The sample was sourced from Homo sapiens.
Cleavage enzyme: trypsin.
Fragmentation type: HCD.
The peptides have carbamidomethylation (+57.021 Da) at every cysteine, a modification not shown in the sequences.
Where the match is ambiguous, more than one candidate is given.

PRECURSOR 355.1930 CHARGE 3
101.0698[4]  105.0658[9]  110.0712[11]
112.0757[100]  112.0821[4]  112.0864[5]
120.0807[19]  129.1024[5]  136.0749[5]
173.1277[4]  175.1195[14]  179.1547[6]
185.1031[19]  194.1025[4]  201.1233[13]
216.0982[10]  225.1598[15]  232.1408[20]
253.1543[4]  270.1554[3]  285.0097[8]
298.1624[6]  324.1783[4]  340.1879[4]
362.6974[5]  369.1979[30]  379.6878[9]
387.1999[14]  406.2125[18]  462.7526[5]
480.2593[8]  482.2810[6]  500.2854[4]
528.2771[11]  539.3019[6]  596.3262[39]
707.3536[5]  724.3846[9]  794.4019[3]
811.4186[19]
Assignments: a1 at 112.0757, y6 at 596.3262, y3 at 369.1979, y2 at 232.1408, y3(2+) at 185.1031, y8 at 811.4186, y8(2+) at 406.2125, a2 at 225.1598, y1 at 175.1195, internal IS at 201.1233, imm. H at 110.0712, internal SQ at 216.0982, y7 at 724.3846, y5 at 539.3019, y4 at 482.2810, y7-NH3 at 707.3536, y9(2+) at 462.7526, imm. R-NH3 at 112.0864, y7(2+) at 362.6974, internal IS-CO at 173.1277, b3 at 340.1879, imm. Q at 101.0698, b2 at 253.1543, y8-NH3 at 794.4019, y5(2+) at 270.1554
Assignment: [+42.0106]-PISQGGIHGR
Certainty: 99%
Formula: C45H74N16O14
Monoisotopic mass: 1062.5570 Da
Mass error: +0.1 ppm
Bond coverage: 9 of 9
Observed mass: 1062.557 Da